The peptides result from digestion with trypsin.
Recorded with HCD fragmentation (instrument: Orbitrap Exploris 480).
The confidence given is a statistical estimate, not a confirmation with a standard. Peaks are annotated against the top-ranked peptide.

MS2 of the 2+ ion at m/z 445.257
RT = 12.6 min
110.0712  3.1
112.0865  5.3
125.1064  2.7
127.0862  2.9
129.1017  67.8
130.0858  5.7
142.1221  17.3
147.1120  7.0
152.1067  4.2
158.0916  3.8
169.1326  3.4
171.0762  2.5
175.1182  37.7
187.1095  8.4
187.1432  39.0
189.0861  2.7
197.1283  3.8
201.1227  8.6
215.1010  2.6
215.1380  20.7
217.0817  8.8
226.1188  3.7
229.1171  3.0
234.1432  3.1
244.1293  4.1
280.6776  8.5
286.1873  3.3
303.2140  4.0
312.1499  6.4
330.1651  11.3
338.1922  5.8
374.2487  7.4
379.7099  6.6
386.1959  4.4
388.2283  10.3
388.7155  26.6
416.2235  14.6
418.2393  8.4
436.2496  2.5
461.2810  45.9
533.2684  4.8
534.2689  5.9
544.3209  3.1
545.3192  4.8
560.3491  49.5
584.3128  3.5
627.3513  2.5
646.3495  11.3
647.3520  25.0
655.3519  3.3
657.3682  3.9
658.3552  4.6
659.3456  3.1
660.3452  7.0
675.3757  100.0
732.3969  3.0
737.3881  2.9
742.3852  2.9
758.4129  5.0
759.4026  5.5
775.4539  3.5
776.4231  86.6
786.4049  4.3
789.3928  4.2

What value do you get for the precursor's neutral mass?
Take the m/z, subtract 1.00728, multiply what remains by 2, and you get 888.499 Da.

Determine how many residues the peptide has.
It has 8 residues.

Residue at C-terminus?
Arginine, symbol R.

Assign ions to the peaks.
112.0865 = immonium R-NH3; 158.0916 = y1-NH3; 175.1182 = y1; 187.1432 = a2; 189.0861 = int(TD-CO); 197.1283 = b2-H2O; 215.1010 = int(DV); 215.1380 = b2; 217.0817 = int(TD); 280.6776 = y5++; 286.1873 = y2-NH3; 303.2140 = y2; 330.1651 = b3; 338.1922 = y6++; 374.2487 = y3; 379.7099 = y7-H2O++; 388.7155 = y7++; 436.2496 = precursor-H2O++; 461.2810 = y4; 560.3491 = y5; 657.3682 = y6-H2O; 658.3552 = y6-NH3; 675.3757 = y6; 758.4129 = y7-H2O; 759.4026 = y7-NH3; 776.4231 = y7

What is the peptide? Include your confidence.
ITDVSAKR - high

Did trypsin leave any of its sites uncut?
1 left uncut: after K7.

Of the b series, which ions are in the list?
b2 and b3.

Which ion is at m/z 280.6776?
The annotation at m/z 280.6776 is y5++, which stands for the last 5 residues (VSAKR), charge 2+.